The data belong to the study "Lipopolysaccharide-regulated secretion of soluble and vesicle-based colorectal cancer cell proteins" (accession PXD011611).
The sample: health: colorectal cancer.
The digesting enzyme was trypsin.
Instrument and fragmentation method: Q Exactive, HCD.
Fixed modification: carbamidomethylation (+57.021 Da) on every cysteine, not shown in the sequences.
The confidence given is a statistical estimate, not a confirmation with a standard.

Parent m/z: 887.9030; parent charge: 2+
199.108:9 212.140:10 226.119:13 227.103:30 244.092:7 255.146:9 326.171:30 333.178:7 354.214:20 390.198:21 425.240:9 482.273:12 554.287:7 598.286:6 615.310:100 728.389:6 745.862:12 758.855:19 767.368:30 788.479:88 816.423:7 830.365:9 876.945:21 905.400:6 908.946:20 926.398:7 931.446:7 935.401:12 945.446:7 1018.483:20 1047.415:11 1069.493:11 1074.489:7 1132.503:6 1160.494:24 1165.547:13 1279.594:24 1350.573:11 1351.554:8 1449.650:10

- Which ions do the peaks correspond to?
  390.20 y3, 615.31 y5, 728.39 y6, 945.45 y8, 1074.49 y9, 1350.57 y11, 227.10 b2, 326.17 b3, 425.24 b4, 554.29 b5, 830.37 b7, 1047.42 b9, 1160.49 b10, 244.09 y2-H2O, 598.29 y5-NH3, 199.11 a2, 1132.50 a10, 226.12 internal-PQ, 354.21 internal-PQK, 482.27 internal-PQKQ

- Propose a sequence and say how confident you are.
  {"PEVVEM(ox)EGCIPQKQD": "99%"}